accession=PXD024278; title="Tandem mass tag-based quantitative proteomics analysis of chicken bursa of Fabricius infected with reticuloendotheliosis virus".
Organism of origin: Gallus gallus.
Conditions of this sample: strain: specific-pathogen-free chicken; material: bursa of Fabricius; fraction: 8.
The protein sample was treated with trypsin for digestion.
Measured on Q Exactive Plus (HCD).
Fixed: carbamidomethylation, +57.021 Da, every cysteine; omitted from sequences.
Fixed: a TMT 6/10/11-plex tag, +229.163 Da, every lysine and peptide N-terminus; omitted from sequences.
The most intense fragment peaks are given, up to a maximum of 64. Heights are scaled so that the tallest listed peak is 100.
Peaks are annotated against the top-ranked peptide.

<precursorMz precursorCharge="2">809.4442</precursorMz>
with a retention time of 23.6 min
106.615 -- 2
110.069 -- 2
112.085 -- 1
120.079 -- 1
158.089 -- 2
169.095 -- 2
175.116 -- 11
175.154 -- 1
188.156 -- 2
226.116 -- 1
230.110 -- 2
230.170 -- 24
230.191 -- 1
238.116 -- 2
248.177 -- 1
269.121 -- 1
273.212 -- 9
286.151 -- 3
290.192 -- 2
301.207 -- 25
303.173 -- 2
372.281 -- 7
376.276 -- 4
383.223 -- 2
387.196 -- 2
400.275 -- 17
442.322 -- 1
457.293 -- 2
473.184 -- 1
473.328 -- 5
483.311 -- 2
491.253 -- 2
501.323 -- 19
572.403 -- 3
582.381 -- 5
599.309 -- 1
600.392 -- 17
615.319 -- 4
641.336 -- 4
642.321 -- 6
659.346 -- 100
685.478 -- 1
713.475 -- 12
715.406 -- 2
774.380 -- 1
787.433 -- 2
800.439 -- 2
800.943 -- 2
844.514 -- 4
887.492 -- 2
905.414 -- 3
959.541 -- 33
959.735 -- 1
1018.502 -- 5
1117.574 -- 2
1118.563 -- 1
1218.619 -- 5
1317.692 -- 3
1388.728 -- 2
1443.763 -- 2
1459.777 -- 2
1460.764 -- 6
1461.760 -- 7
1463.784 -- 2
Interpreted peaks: y1 = 175.116 | y2 = 303.173 | y4 = 491.253 | y6 = 659.346 | y7 = 774.380 | y8 = 905.414 | y9 = 1018.502 | y10 = 1117.574 | y11 = 1218.619 | y12 = 1317.692 | b1 = 301.207 | b2 = 400.275 | b3 = 501.323 | b4 = 600.392 | b5 = 713.475 | b6 = 844.514 | b7 = 959.541 | b12 = 1443.763 | y2-NH3 = 286.151 | y3-NH3 = 387.196 | y6-H2O = 641.336 | y6-NH3 = 642.321 | b3-H2O = 483.311 | b4-H2O = 582.381 | a1 = 273.212 | a2 = 372.281 | a3 = 473.328 | a5 = 685.478 | prec-H2O^2 = 800.439 | prec-NH3^2 = 800.943 | R-NH3 immonium = 112.085 | cleaved tag = 230.170
Suggested sequence: AVTVIMDPASTQR
Estimated confidence: 99%
Modifications: only the fixed ones
Molecular formula: C66[13C]4H121N18[15N]O22S
Error: -1.3 ppm
Explained intensity: 83%
From protein: Exportin-5 (XPO5, F1NBL6)
Location: 16-28
Species: Gallus gallus
Order not shown by the fragments: P8-A9, S10-T11